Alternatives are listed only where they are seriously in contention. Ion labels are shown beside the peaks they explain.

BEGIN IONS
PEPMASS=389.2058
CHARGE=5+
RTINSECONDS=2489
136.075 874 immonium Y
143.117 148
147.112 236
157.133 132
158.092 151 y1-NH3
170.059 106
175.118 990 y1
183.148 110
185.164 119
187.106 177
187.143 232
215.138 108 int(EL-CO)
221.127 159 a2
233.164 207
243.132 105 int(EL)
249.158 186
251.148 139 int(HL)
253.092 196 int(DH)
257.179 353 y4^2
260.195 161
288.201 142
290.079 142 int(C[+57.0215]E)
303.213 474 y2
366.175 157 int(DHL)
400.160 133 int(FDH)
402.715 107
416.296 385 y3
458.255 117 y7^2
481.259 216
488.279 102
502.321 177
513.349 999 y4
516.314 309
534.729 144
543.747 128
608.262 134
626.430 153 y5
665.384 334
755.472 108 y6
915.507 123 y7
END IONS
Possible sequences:
#1 TFDHLLHYC[+57.0215]ELPIKR | very strong, 99%
Modifications: carbamidomethylation on C9; Monoisotopic mass: 1940.9931 Da; Error: -0.2 ppm; Matched intensity: 62%; Cleavages seen: 7 of 14; Species: Phaeodactylum tricornutum; Measured neutral mass: 1940.993 Da; Stretches of unproven order: T1-Y8

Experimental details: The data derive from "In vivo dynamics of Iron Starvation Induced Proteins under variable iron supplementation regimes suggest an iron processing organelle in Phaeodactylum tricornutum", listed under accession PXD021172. The origin of the sample is Phaeodactylum tricornutum. The sample: material: cells. The digesting enzyme was trypsin. Measured on Q Exactive Plus.